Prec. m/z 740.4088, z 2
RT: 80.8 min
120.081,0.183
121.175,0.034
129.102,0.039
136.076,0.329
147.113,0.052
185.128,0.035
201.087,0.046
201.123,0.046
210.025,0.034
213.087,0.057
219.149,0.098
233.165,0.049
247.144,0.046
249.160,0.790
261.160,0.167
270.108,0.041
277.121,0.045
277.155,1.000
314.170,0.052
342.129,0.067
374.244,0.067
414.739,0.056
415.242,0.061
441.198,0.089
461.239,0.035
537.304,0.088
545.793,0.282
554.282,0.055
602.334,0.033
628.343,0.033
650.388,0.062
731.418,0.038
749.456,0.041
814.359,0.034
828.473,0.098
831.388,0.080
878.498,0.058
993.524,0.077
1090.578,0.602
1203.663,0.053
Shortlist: {"YLIPDEVINYIK": 0.99}
Modified residues: none; Formula: C71H110N14O20; Intensity explained: 73%; Protein's organism: Porites lobata
Fragment ions:
120.081,0.183 (?)
121.175,0.034 (?)
129.102,0.039 (y1-H2O)
136.076,0.329 (imm Y)
147.113,0.052 (y1)
185.128,0.035 (?)
201.087,0.046 (?)
201.123,0.046 (?)
210.025,0.034 (?)
213.087,0.057 (internal-PD)
219.149,0.098 (?)
233.165,0.049 (?)
247.144,0.046 (?)
249.160,0.790 (a2)
261.160,0.167 (?)
270.108,0.041 (?)
277.121,0.045 (?)
277.155,1.000 (b2)
314.170,0.052 (?)
342.129,0.067 (internal-PDE)
374.244,0.067 (?)
414.739,0.056 (?)
415.242,0.061 (?)
441.198,0.089 (internal-PDEV)
461.239,0.035 (?)
537.304,0.088 (y4)
545.793,0.282 (y9²⁺)
554.282,0.055 (internal-PDEVI)
602.334,0.033 (y10²⁺)
628.343,0.033 (?)
650.388,0.062 (y5)
731.418,0.038 (?)
749.456,0.041 (y6)
814.359,0.034 (?)
828.473,0.098 (?)
831.388,0.080 (?)
878.498,0.058 (y7)
993.524,0.077 (y8)
1090.578,0.602 (y9)
1203.663,0.053 (y10)

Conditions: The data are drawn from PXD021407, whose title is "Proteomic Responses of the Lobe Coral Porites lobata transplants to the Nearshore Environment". The biological source of the sample is Porites lobata. The sample: material: coral fragment; extract: host S9 post-mitochondrial protein fraction, tryptic digest. Protease used: trypsin. Instrument used: Q Exactive. Fragmentation used: HCD.